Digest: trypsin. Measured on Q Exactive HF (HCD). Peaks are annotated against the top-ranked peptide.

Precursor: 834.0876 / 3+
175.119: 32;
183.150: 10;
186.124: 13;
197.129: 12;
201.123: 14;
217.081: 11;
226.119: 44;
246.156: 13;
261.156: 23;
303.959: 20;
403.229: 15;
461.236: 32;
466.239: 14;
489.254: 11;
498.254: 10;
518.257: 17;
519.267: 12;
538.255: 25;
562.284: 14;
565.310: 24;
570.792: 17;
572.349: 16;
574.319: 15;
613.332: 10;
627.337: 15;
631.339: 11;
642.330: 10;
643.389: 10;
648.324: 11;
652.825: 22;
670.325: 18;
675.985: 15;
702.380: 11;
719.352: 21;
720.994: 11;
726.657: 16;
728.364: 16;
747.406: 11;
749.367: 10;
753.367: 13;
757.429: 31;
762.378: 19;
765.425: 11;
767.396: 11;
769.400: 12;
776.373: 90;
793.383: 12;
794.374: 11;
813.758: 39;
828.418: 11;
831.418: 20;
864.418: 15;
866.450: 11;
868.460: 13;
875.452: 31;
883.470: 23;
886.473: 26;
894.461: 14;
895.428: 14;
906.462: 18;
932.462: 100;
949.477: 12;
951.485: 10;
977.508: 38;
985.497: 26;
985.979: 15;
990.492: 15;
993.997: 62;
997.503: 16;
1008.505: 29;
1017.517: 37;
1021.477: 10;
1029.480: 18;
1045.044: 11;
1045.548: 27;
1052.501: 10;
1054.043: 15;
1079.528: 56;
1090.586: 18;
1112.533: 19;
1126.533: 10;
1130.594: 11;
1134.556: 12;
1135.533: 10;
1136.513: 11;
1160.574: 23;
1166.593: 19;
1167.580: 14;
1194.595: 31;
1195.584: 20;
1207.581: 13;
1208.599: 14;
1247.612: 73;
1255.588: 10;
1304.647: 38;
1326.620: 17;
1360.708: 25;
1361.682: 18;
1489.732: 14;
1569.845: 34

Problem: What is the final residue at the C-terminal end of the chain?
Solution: Lysine, i.e. K.

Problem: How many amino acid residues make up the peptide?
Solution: Peptide length = 22 residues.

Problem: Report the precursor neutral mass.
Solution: Multiplying (m/z − 1.00728) by 3 gives a neutral mass of 2499.241 Da.

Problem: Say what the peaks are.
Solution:
| m/z | ion |
|---|---|
| 261.16 | y3 |
| 461.24 | y5 |
| 574.32 | y6 |
| 702.38 | y7 |
| 831.42 | y8 |
| 932.46 | y9 |
| 1045.55 | y10 |
| 1160.57 | y11 |
| 1247.61 | y12 |
| 1360.71 | y13 |
| 1489.73 | y14 |
| 642.33 | b5 |
| 883.47 | b7 |
| 570.79 | b9(2+) |
| 627.34 | b10(2+) |
| 728.36 | b12(2+) |
| 186.12 | y2-18 |
| 864.42 | y16-18(2+) |
| 866.45 | b7-17 |
| 562.28 | b9-17(2+) |
| 719.35 | b12-18(2+) |
| 828.42 | precursor-17(3+) |

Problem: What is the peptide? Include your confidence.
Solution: RENKNLQQEISDLTEQIAEGGK - highly likely
Likely co-fragmented peptide: TNHLVTVEGGWPQFGVGAEIC(+57.02)AR, charge 3, m/z 833.41; its peaks: y1 175.12, y2 246.16, b4 466.24, b5 565.31, b7 765.43, y7 776.37, b9 951.49, b10 1008.51, y10 1079.53, b11 1194.60, y11 1207.58, y12 1304.65